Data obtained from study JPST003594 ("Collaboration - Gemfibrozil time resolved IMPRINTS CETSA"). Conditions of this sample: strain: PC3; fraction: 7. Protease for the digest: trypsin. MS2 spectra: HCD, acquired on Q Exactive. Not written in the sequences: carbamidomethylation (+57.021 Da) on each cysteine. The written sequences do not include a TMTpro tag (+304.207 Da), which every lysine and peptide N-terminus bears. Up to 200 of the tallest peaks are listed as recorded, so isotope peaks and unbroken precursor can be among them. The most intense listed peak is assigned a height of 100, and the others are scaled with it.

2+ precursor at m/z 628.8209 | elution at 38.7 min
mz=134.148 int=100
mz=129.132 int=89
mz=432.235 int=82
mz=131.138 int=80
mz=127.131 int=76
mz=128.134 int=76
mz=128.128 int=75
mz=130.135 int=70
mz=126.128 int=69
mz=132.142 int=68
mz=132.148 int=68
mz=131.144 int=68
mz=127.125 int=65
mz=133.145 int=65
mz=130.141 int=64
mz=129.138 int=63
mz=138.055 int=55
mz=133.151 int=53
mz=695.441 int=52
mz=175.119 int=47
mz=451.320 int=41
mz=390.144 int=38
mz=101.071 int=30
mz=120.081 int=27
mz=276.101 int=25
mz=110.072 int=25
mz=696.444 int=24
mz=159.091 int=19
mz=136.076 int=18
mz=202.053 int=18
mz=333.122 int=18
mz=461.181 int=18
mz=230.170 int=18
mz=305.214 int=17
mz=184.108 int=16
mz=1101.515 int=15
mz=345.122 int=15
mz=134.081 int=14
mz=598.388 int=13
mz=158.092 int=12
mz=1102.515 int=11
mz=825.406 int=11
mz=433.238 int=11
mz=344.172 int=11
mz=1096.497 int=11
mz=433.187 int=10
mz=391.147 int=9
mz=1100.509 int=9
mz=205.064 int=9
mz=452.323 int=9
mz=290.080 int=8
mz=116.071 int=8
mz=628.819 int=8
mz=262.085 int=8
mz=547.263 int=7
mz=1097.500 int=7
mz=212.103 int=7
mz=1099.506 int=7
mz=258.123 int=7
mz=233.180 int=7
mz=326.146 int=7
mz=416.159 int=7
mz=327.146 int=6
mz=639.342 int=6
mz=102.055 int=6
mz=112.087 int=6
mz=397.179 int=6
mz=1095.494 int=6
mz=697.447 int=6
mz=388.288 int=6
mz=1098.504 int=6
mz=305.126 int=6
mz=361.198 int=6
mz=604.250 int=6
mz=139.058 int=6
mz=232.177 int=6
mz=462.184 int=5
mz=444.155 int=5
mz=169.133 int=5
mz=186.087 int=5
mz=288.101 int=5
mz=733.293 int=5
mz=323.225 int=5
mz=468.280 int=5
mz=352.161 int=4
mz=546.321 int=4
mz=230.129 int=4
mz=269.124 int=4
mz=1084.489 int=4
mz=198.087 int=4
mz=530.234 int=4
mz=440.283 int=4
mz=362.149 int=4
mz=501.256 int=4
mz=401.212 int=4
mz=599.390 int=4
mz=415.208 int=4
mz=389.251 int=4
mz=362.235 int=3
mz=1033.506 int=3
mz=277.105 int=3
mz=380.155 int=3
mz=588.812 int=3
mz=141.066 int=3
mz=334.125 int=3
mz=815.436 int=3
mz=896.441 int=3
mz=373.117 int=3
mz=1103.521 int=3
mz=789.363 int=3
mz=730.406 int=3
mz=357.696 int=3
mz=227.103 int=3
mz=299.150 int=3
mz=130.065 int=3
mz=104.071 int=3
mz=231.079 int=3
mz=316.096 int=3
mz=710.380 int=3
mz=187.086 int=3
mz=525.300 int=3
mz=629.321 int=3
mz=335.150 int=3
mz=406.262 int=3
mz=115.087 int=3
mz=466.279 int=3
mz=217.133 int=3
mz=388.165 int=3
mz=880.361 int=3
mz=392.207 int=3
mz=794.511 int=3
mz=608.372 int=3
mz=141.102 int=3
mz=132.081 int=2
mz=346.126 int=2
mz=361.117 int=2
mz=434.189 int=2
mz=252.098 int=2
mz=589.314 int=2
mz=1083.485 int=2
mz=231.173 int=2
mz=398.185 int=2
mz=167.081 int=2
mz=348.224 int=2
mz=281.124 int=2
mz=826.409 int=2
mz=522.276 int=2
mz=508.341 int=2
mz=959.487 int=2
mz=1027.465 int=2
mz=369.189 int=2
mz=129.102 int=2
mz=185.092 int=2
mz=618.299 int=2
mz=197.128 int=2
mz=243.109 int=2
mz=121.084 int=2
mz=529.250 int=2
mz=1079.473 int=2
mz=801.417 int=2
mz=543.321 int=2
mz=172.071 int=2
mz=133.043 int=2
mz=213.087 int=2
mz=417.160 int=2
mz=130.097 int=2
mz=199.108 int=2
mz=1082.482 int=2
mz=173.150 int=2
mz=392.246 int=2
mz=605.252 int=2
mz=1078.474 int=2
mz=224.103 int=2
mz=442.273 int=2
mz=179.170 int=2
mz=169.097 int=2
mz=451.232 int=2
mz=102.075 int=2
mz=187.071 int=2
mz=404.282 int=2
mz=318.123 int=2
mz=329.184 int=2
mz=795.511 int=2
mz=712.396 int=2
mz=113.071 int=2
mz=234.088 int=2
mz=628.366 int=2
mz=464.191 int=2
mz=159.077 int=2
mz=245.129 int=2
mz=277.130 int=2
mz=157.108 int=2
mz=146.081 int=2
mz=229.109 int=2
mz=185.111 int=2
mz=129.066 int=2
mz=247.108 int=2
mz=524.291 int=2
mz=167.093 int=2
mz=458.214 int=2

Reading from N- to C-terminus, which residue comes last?
Arginine (R).

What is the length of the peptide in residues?
Number of residues: 8.

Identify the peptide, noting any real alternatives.
YGNAN[Deamidated]AWR (99%)

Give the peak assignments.
112.087 = imm. R-NH3, 126.128 = reporter ion, 127.125 = reporter ion, 127.131 = reporter ion, 128.128 = reporter ion, 128.134 = reporter ion, 129.132 = reporter ion, 129.138 = reporter ion, 130.135 = reporter ion, 130.141 = reporter ion, 131.138 = reporter ion, 131.144 = reporter ion, 132.142 = reporter ion, 132.148 = reporter ion, 133.145 = reporter ion, 133.151 = reporter ion, 134.148 = reporter ion, 136.076 = imm. Y, 157.108 = y1-H2O, 158.092 = y1-NH3, 159.091 = imm. W, 175.119 = y1, 243.109 = internal-GNA, 305.214 = whole tag, 344.172 = y2-NH3, 361.198 = y2, 415.208 = y3-NH3, 432.235 = y3, 433.238 = y3 isotope, 440.283 = a1, 468.280 = b1, 525.300 = b2, 529.250 = y4-H2O, 530.234 = y4-NH3, 547.263 = y4, 618.299 = y5, 628.819 = prec++, 629.321 = prec++ isotope, 639.342 = b3, 710.380 = b4, 789.363 = y7, 825.406 = b5, 826.409 = b5 isotope, 896.441 = b6

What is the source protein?
Serine/threonine-protein phosphatase 6 catalytic subunit (PPP6C, O00743), residues 133 to 140.